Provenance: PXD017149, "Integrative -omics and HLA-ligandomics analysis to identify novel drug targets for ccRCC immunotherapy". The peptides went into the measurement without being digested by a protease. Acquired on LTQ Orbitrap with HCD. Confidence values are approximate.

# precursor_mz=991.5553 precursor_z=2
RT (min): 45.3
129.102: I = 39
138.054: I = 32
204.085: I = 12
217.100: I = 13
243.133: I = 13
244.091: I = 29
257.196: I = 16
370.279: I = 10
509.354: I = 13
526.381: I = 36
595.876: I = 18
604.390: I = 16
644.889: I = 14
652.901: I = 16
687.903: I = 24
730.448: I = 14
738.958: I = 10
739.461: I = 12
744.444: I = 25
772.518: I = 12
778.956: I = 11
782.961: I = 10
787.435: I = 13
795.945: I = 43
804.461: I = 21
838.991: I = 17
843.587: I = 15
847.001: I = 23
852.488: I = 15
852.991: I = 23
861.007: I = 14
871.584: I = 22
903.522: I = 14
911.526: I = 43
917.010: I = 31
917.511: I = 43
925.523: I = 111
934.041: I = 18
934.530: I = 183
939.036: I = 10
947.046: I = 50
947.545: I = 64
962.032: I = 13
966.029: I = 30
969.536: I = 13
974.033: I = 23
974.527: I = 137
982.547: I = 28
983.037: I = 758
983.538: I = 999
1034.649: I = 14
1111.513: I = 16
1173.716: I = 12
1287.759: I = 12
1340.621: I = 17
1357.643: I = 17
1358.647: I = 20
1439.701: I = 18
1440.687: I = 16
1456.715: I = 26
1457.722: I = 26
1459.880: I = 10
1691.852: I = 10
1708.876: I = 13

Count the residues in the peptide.
It has 16 residues.

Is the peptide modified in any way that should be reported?
None to report.

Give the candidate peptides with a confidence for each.
KKLRVFVYRNSLCIEN, 99%

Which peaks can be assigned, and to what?
217.100 LC internal
243.133 IE internal
244.091 y2-H2O
257.196 b2
370.279 b3
509.354 b4-NH3
526.381 b4
595.876 b9(2+)
652.901 b10(2+)
687.903 b11-NH3(2+)
744.444 b12-NH3(2+)
772.518 b6
795.945 b13-NH3(2+)
804.461 b13(2+)
843.587 a7
852.488 b14-NH3(2+)
852.991 b14-NH3(2+) isotope
861.007 b14(2+)
871.584 b7
917.010 b15-NH3(2+)
917.511 b15-NH3(2+) isotope
925.523 b15(2+)
982.547 p-H2O(2+)
983.037 p-NH3(2+)
983.538 p-NH3(2+) isotope
1034.649 b8
1111.513 y9
1173.716 b9-NH3
1287.759 b10-NH3
1340.621 y11-NH3
1357.643 y11
1358.647 y11 isotope
1439.701 y12-NH3
1456.715 y12
1457.722 y12 isotope
1708.876 y14-NH3

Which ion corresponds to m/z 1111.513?
The m/z 1111.513 peak is y9, meaning the last 9 residues (YRNSLCIEN), charge 1+.

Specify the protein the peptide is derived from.
Transforming growth factor-beta-induced protein ig-h3 (TGFBI, Q15582), residues 461 to 476.

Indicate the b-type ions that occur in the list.
b2, b3, b4, b6, b7, b8, b9, b10, b13, b14 and b15.

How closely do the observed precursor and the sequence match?
Referenced to the computed m/z of 991.5538, the error is +1.5 ppm.